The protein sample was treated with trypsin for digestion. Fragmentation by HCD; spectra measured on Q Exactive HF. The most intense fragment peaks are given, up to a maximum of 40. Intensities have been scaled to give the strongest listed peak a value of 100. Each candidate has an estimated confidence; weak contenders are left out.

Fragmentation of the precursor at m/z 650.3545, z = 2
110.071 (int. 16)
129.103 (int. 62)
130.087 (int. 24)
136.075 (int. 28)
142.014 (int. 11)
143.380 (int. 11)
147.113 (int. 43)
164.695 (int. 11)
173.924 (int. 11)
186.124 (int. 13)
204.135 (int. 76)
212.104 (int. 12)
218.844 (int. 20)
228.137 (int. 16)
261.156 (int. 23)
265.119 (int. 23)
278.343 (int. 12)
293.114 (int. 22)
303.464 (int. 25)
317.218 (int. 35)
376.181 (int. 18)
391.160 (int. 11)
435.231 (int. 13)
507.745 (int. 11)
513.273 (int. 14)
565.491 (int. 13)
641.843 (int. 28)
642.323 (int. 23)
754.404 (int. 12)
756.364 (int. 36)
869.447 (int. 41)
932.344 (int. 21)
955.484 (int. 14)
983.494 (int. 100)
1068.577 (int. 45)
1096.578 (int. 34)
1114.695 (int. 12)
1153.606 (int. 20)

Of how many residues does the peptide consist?
11 residues.

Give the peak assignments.
y1 147.113
y2 204.135
y3 317.218
b4 513.273
b5 642.323
b6 756.364
b7 869.447
b7^2 435.231
b8 983.494
b9 1096.578
b10 1153.606
y1-H2O 129.103
y1-NH3 130.087
y2-H2O 186.124
a9 1068.577
prec-NH3^2 641.843
int QV 228.137

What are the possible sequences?
REQVENLNIGK (confident)

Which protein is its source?
Thioredoxin domain-containing protein 5 homolog (prtp, Q9VYV3), residues 157 to 167.